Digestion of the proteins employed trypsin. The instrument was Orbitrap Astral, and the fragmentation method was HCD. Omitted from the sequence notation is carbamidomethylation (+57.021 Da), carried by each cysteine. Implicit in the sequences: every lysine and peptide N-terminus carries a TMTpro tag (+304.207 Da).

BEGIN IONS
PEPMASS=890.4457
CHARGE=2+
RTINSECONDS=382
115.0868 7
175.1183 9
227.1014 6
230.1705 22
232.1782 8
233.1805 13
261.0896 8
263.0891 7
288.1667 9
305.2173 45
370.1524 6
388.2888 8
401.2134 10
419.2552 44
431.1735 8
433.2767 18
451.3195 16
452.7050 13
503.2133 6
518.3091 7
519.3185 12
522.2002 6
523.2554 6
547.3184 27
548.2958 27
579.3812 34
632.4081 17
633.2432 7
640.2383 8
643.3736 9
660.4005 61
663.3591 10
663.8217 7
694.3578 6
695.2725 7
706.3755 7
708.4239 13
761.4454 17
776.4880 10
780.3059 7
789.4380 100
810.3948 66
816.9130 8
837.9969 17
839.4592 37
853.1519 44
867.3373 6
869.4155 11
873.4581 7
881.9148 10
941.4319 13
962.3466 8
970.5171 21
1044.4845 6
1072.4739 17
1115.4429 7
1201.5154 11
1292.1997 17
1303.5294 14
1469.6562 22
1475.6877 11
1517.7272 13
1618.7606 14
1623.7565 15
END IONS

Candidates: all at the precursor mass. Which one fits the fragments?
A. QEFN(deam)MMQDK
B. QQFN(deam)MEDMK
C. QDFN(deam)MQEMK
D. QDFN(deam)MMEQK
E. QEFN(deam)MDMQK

Answer D: QDFN(deam)MMEQK. b and y ions that find a matching peak: 2 for A, 2 for B, 7 for C, 11 for D and 4 for E.

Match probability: 0.98
Fragment matches:
b4	810.3948
y4	839.4592
y2	579.3812
b2	548.2958
y5	970.5171
b1	433.2767
b6	1072.4739
y1	451.3195
y3	708.4239
b5	941.4319
b7	1201.5154
a6	1044.4845